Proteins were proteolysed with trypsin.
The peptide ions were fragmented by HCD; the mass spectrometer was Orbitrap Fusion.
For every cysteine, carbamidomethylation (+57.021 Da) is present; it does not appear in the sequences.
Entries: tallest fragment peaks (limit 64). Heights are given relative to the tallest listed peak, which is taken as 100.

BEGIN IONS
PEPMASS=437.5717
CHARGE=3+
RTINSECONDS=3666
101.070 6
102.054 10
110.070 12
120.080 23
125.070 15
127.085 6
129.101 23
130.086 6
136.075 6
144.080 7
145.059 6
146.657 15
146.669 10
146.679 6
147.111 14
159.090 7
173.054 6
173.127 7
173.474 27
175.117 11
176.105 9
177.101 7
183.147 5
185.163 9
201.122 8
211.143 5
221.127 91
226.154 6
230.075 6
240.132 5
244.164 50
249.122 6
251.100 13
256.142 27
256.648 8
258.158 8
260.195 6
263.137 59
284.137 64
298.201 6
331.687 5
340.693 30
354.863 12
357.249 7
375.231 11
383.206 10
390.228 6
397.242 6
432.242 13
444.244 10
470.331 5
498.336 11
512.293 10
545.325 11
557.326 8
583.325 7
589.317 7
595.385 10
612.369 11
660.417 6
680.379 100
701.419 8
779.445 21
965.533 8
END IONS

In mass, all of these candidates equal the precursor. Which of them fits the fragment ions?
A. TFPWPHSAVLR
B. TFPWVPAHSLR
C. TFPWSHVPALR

Choose B, TFPWVPAHSLR. The matched b and y ions number 5 for A, 11 for B and 5 for C.

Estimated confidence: near certain
Fragment ions: 110.070 Imm-H, 120.080 Imm-F, 159.090 Imm-W, 175.117 y1, 221.127 a2, 249.122 b2, 256.648 y4(2+), 331.687 y6-H2O(2+), 340.693 y6(2+), 354.863 y9(3+), 375.231 y3, 383.206 int(PWV), 390.228 y7(2+), 512.293 y4, 583.325 y5, 680.379 y6, 779.445 y7, 965.533 y8